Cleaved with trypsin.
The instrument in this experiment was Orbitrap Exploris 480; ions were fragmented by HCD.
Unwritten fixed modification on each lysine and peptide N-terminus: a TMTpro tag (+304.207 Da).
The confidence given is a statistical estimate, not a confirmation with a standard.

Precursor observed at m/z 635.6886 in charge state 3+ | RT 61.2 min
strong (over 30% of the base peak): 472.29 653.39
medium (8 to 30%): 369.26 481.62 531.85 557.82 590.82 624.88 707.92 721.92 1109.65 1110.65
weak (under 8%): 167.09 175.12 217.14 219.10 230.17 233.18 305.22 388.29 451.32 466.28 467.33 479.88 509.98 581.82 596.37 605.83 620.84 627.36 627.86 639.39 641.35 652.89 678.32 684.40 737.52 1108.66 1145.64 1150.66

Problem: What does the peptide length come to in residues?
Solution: It contains 12 residues.

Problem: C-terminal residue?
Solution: E = glutamate.

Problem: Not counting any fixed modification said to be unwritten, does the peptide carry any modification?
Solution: No modifications to list.

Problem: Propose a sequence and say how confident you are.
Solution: KPVEEGGHLMAE, 0.99

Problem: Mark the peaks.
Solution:
219.10	y2
737.52	b1
369.26	b1²⁺
467.33	b3²⁺
531.85	b4²⁺
596.37	b5²⁺
624.88	b6²⁺
653.39	b7²⁺
721.92	b8²⁺
305.22	whole tag

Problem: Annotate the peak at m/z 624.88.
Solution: m/z 624.88, ion b6²⁺, the first 6 residues (KPVEEG), charge 2+.